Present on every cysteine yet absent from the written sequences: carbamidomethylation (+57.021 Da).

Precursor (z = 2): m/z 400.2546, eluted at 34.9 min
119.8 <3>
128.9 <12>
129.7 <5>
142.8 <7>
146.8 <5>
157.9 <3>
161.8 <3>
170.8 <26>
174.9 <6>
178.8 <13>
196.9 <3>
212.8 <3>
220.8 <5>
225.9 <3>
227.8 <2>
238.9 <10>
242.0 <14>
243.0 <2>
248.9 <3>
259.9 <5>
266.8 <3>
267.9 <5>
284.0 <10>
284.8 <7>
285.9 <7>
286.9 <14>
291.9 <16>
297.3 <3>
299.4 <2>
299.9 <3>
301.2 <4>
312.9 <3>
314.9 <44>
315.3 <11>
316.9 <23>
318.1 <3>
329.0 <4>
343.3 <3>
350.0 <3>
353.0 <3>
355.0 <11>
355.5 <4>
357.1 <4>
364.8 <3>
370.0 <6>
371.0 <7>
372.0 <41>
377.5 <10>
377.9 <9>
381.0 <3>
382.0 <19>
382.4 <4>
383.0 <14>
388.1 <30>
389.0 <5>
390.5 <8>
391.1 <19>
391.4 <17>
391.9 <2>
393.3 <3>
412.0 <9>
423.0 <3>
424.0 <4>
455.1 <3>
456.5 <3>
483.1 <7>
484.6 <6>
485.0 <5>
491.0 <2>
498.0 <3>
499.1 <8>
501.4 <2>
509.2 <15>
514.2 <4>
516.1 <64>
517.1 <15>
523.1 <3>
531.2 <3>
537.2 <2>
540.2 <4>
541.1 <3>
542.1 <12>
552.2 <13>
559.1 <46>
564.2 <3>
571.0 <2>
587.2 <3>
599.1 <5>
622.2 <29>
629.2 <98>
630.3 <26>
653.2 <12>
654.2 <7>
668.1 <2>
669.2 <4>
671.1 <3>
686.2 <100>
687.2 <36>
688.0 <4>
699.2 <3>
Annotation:
mz,ion
128.9,y_1-H2O+
170.8,b_2+
242.0,y_2-H2O+
259.9,y_2+
284.0,b_3+
314.9,y_6++
316.9,y_3+
388.1,y_4+
389.0,y_4+ 13C
391.1,precursor-H2O++
412.0,b_4+
483.1,b_5+
499.1,y_5-NH3+
516.1,y_5+
517.1,y_5+ 13C
523.1,b_6-NH3+
540.2,b_6+
629.2,y_6+
630.3,y_6+ 13C
653.2,b_7+
669.2,y_7-NH3+
686.2,y_7+
687.2,y_7+ 13C
Putative peptide: LGLQAGLK (75%); alternatively LGLQQLK (25%)
Precursor neutral mass: 798.495 Da

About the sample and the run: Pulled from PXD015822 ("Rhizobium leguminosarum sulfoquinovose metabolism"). The sample under study is from Rhizobium cf. leguminosarum. Recorded for this sample: material: whole cell lysate; treatment: sulfoquinovose. Protease: trypsin. Instrument: LTQ Orbitrap Elite, CID. Fragments were measured at unit resolution, so match them within 0.5 m/z.